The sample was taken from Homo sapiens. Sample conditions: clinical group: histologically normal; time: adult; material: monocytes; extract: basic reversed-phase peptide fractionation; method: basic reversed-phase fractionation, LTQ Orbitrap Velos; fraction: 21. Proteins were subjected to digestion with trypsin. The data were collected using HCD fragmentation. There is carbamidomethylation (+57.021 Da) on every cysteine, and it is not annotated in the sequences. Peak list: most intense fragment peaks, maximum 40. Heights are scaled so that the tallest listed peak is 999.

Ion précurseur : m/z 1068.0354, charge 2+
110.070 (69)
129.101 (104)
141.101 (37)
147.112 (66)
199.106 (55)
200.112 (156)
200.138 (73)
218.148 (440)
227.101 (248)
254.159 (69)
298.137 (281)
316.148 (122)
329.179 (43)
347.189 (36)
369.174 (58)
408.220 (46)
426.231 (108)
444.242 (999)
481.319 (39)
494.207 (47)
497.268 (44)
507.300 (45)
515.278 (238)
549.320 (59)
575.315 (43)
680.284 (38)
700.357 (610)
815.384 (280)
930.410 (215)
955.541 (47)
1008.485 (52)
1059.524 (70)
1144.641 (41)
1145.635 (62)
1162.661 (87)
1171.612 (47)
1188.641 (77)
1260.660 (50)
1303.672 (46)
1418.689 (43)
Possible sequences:
#1 [+43.0058]-RPLRPQVVTDDDGQAPEAK 90%
Mods: carbamylation on the N-terminus
Monoisotopic mass: 2134.0767 Da
Mass error: -9.6 ppm
Intensity explained: 86%
Taxon: Homo sapiens
Interpreted peaks: 129.101: y1-H2O+, 147.112: y1+, 199.106: int PE-CO, 200.112: b1+, 200.138: y2-H2O+, 218.148: y2+, 227.101: int PE, 254.159: int RP, 298.137: int APE, 316.148: int VTD, 329.179: y3-H2O+, 347.189: y3+, 369.174: int APEA, 426.231: y4-H2O+, 444.242: y4+, 497.268: y5-H2O+, 515.278: y5+, 549.320: b4-NH3+, 700.357: y7+, 815.384: y8+, 930.410: y9+, 1059.524: parent-NH3++, 1188.641: b10-NH3+, 1303.672: b11-NH3+, 1418.689: b12-NH3+